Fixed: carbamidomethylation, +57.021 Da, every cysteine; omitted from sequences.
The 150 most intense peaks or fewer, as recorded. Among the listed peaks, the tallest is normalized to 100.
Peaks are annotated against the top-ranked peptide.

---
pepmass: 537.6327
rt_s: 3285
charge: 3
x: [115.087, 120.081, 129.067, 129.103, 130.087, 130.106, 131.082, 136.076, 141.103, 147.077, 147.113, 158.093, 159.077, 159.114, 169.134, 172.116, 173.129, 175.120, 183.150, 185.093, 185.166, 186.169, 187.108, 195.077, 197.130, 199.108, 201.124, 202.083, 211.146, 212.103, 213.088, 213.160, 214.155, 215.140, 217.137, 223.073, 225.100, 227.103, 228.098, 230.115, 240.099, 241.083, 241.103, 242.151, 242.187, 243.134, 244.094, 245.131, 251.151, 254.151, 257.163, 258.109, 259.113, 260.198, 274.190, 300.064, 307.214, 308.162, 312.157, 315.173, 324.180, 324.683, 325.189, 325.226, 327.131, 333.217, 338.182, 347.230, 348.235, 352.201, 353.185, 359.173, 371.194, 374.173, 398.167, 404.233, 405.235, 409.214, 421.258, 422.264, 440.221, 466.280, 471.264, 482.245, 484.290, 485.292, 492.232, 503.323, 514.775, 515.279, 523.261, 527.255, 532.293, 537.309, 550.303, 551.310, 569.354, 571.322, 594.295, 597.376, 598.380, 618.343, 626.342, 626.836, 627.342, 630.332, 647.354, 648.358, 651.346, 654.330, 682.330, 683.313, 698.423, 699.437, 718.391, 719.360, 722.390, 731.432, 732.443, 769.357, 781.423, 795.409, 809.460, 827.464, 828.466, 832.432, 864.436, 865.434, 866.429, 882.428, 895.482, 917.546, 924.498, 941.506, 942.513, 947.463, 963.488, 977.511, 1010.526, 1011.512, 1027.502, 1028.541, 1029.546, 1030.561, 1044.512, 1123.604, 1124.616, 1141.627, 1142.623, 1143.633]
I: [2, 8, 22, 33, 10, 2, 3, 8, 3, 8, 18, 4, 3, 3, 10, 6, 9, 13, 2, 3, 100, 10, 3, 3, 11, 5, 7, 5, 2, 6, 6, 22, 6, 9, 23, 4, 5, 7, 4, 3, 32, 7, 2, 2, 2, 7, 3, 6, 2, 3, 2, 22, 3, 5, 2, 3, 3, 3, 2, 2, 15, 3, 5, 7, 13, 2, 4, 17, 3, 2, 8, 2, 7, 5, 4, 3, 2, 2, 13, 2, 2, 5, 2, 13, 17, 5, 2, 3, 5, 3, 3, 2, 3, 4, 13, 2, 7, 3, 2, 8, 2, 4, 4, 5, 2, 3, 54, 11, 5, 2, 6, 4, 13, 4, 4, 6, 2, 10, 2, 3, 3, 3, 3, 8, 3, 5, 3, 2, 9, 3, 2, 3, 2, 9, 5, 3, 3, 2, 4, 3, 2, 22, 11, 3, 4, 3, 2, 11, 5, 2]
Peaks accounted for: y1-H2O at 129.103, y1-NH3 at 130.087, y1-H2O 13C at 130.106, y1 at 147.113, a2 at 185.166, a2 13C at 186.169, b2 at 213.160, y2-H2O at 242.187, y2 at 260.198, internal LHS at 338.182, y3 at 347.230, y3 13C at 348.235, internal TLH at 352.201, internal IEQ-H2O at 353.185, internal IEQ at 371.194, y4-H2O at 466.280, y4 at 484.290, y4 13C at 485.292, y9++ at 514.775, y9++ 13C at 515.279, y10++ at 571.322, y5 at 597.376, y5 13C at 598.380, y11-H2O++ at 626.342, y11-NH3++ at 626.836, y11-NH3++ 13C at 627.342, y6 at 698.423, y7-H2O at 809.460, y7 at 827.464, y7 13C at 828.466, y8 at 941.506, y8 13C at 942.513, y9-H2O at 1010.526, y9-NH3 at 1011.512, y9 at 1028.541, y9 13C at 1029.546, y10 at 1141.627, y10 13C at 1142.623, y10 13C2 at 1143.633
Suggested sequence: VIEQLSNETLHSLK (prob. 99%)
Modifications: none
Chemical formula: C70H119N19O24
Calculated monoisotopic mass: 1609.8675 Da
Bonds covered: 11 of 13
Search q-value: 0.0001
From protein: DNA-directed RNA polymerase III 31 kDa polypeptide (KsCSTR_24140, Q1Q3U9)
Organism: Kuenenia stuttgartiensis

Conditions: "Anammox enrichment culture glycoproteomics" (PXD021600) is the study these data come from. Organisms in this study: Candidatus Kuenenia stuttgartensis and Candidatus Brocadia sapporoensis. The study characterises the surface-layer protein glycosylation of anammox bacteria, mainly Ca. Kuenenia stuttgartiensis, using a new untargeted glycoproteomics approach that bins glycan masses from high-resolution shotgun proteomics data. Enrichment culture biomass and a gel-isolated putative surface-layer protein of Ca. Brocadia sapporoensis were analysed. The sample: material: enrichment culture biomass. Peptides were generated by digestion with trypsin. The mass spectrometer used was Q Exactive, with HCD as the fragmentation method.